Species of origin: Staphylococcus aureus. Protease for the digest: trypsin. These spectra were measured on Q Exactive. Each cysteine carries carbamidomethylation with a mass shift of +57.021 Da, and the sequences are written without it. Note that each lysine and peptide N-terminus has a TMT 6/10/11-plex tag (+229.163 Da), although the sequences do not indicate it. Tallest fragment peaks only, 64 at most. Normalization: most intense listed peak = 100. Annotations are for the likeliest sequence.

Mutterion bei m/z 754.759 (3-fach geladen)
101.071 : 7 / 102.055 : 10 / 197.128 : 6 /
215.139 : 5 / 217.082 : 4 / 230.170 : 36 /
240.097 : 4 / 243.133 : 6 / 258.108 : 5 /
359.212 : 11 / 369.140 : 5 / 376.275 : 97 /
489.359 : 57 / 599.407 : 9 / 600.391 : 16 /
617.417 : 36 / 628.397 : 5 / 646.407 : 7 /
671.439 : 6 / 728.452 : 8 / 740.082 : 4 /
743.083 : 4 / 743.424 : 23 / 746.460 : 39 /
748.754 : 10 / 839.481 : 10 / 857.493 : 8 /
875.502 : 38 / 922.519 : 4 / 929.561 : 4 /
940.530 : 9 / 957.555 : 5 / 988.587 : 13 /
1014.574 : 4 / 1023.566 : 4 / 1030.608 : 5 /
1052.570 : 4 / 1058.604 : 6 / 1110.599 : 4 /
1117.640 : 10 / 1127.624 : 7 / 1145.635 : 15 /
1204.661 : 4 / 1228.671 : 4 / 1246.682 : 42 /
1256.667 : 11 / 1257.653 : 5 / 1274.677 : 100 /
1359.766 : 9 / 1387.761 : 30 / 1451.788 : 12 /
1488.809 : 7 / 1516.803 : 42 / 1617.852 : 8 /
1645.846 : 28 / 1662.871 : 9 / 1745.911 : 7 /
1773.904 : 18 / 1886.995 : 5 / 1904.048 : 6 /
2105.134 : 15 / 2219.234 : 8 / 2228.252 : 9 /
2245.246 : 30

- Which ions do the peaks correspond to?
  101.071 -> Q immonium | 102.055 -> E immonium | 197.128 -> internal LT-H2O | 215.139 -> internal LT | 217.082 -> internal SE | 230.170 -> whole tag | 240.097 -> internal EQ-H2O | 243.133 -> internal EI | 258.108 -> internal EQ | 359.212 -> b1 | 376.275 -> y1 | 489.359 -> y2 | 599.407 -> y3-H2O | 600.391 -> y3-NH3 | 617.417 -> y3 | 628.397 -> b3 | 728.452 -> y4-H2O | 743.424 -> b4 | 746.460 -> y4 | 748.754 -> precursor-H2O^3 | 839.481 -> b5-NH3 | 857.493 -> y5-H2O | 875.502 -> y5 | 929.561 -> a6 | 940.530 -> b6-NH3 | 957.555 -> b6 | 988.587 -> y6 | 1030.608 -> a7 | 1058.604 -> b7 | 1117.640 -> a8 | 1127.624 -> b8-H2O | 1145.635 -> b8 | 1204.661 -> y8 | 1246.682 -> a9 | 1256.667 -> b9-H2O | 1257.653 -> b9-NH3 | 1274.677 -> b9 | 1359.766 -> a10 | 1387.761 -> b10 | 1488.809 -> a11 | 1516.803 -> b11 | 1617.852 -> y12-NH3 | 1645.846 -> b12 | 1745.911 -> a13 | 1773.904 -> b13 | 1886.995 -> b14 | 1904.048 -> y14

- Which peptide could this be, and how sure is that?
  EIRDLTTSEIEEQIK
Match probability: 99%
Close rivals: n/a

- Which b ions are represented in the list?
  b1, b3, b4, b6, b7, b8, b9, b10, b11, b12, b13 and b14.